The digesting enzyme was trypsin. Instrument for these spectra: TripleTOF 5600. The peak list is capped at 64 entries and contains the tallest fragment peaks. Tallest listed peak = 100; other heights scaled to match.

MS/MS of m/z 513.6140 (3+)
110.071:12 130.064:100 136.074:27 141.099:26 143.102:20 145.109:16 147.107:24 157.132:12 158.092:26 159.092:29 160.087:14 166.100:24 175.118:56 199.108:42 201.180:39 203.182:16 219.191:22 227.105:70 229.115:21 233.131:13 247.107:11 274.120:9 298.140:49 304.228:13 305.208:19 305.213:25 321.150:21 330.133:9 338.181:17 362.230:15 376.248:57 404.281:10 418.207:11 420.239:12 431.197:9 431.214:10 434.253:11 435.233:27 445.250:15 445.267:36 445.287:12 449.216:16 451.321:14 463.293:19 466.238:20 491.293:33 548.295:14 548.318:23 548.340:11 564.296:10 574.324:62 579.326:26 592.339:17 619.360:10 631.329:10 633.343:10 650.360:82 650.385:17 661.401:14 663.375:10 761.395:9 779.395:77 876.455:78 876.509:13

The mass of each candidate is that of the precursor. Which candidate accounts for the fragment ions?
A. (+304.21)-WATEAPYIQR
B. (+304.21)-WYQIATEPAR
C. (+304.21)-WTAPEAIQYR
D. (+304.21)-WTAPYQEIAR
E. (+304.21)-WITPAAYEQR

Candidate C, (+304.21)-WTAPEAIQYR. The counts of b and y ions that match are 5 for A, 2 for B, 10 for C, 6 for D and 3 for E.

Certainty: 99%
Peaks accounted for: 136.07 -> imm(Y), 158.09 -> y1-NH3, 159.09 -> imm(W), 175.12 -> y1, 298.14 -> int APE, 305.21 -> whole tag, 321.15 -> y2-NH3, 338.18 -> y2, 449.22 -> y3-NH3, 463.29 -> a1, 466.24 -> y3, 491.29 -> b1, 574.32 -> b2-H2O, 579.33 -> y4, 592.34 -> b2, 633.34 -> y5-NH3, 650.36 -> y5, 663.38 -> b3, 761.40 -> y6-H2O, 779.40 -> y6, 876.46 -> y7